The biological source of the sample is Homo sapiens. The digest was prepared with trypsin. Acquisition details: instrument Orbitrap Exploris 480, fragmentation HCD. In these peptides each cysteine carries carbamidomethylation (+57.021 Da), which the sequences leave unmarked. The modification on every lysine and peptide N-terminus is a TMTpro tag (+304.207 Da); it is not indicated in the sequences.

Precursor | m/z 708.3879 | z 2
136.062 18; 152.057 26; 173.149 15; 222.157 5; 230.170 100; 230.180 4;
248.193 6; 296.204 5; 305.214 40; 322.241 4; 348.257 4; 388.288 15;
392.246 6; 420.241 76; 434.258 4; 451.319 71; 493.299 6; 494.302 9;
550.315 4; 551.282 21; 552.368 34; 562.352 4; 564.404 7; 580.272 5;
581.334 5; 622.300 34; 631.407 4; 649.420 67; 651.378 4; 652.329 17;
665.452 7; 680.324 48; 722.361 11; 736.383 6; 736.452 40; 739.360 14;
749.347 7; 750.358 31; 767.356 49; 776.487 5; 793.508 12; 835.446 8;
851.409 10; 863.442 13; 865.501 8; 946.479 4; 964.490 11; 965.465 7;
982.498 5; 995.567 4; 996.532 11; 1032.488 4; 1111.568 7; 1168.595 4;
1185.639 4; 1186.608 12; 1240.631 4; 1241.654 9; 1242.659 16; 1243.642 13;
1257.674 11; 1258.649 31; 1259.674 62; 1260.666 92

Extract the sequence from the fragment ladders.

The neutral mass calculated from the precursor m/z 708.3879 and charge 2+ is 1414.761 Da.

The y-ion series, read from the C-terminus, with a start of 19.018 (water plus a proton):
y1 451.319: +432.301 = K(+304.21)
y2 552.368: +101.049 = T
y3 649.420: +97.052 = P
y4 736.452: +87.032 = S
y5 865.501: +129.049 = E
y6 996.532: +131.031 = M
The gap from the last y ion to the whole peptide (MH+) is 419.24, which corresponds to D with the terminal +304.21

The b series is read from the N-terminus and starts from a proton (1.007):
b1 420.241: +419.234 = D with the terminal +304.21
b2 551.282: +131.041 = M
b3 680.324: +129.042 = E
b4 767.356: +87.032 = S
b6 965.465: +198.109 = a gap consistent with P + T
Delta mass, final b ion to full peptide (MH+ minus water): 432.29 = K(+304.21)

The matching peptide is DMESPTK; 1414.762 Da is its calculated mass.

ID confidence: 99%
Annotation:
451.32,y1
552.37,y2
649.42,y3
736.45,y4
865.50,y5
996.53,y6
420.24,b1
551.28,b2
680.32,b3
767.36,b4
965.47,b6
631.41,y3-H2O
749.35,b4-H2O
392.25,a1
652.33,a3
739.36,a4
305.21,intact tag